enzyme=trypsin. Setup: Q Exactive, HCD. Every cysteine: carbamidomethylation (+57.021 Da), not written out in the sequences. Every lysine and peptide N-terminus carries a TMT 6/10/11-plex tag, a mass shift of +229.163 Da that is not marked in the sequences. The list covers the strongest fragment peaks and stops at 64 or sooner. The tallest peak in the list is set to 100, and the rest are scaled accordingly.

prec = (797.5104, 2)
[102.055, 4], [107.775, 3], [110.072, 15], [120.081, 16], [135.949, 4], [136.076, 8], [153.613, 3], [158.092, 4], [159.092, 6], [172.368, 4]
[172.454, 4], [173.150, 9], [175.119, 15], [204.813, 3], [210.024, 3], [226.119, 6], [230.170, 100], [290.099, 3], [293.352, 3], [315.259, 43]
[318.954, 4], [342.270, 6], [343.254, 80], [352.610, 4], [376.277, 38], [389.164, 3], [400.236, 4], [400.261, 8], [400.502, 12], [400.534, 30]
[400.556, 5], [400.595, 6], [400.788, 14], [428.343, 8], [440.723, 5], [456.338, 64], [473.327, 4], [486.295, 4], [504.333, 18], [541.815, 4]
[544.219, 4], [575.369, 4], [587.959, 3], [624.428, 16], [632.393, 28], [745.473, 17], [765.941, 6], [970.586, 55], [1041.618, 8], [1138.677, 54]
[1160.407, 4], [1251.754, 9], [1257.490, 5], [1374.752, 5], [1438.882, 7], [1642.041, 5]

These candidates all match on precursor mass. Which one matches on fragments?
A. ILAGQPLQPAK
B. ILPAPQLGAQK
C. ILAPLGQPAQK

Option: B; peptide: ILPAPQLGAQK. In terms of matched b and y ions, the counts are 5 for A, 12 for B and 9 for C.

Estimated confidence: confident, 99%
Identified fragments:
- 376.28: y1+
- 504.33: y2+
- 575.37: y3+
- 632.39: y4+
- 745.47: y5+
- 970.59: y7+
- 1041.62: y8+
- 1138.68: y9+
- 1251.75: y10+
- 343.25: b1+
- 456.34: b2+
- 624.43: b4+
- 315.26: a1+
- 428.34: a2+
- 226.12: int(PQ)
- 230.17: intact tag